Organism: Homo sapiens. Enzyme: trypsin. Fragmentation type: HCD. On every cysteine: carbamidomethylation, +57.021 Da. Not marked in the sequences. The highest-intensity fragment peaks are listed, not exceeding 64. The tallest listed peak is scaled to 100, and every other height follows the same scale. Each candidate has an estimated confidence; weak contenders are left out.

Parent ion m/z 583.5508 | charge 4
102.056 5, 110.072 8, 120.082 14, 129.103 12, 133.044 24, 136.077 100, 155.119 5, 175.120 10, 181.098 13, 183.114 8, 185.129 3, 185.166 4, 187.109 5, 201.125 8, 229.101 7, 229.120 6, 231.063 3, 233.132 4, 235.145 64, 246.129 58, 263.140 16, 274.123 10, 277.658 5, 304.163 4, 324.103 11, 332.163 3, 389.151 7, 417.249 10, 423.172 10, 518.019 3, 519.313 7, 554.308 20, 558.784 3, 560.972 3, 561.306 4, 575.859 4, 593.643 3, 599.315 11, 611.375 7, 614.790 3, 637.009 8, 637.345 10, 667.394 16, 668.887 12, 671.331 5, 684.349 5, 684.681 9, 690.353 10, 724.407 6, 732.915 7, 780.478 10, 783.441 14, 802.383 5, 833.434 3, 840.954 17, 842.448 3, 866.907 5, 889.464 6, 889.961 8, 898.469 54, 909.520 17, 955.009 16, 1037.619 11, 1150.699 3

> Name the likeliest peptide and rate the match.
1. VYCLDDTQDALKEILHLER (99%)

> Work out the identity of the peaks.
102.056: E immonium, 110.072: H immonium, 133.044: C(cam) immonium, 136.077: Y immonium, 175.120: y1, 185.129: internal-AL, 201.125: internal-LD-CO, 229.120: internal-LD, 231.063: internal-DD, 235.145: a2, 246.129: internal-CL-CO, 263.140: b2, 274.123: internal-CL, 277.658: y4 2+, 304.163: y2, 324.103: internal-YC, 389.151: internal-CLD, 417.249: y3, 423.172: b3, 518.019: y17 4+, 519.313: y8 2+, 554.308: y4, 558.784: y18 4+, 560.972: y14 3+, 561.306: y14 3+ 13C, 575.859: y9 2+, 599.315: y15 3+, 611.375: y10 2+, 637.009: y16 3+, 637.345: y16 3+ 13C, 667.394: y5, 668.887: y11 2+, 690.353: y17 3+, 724.407: y12-NH3 2+, 732.915: y12 2+, 780.478: y6, 783.441: y13 2+, 840.954: y14 2+, 889.464: y15-H2O 2+, 889.961: y15-NH3 2+, 898.469: y15 2+, 909.520: y7, 955.009: y16 2+, 1037.619: y8, 1150.699: y9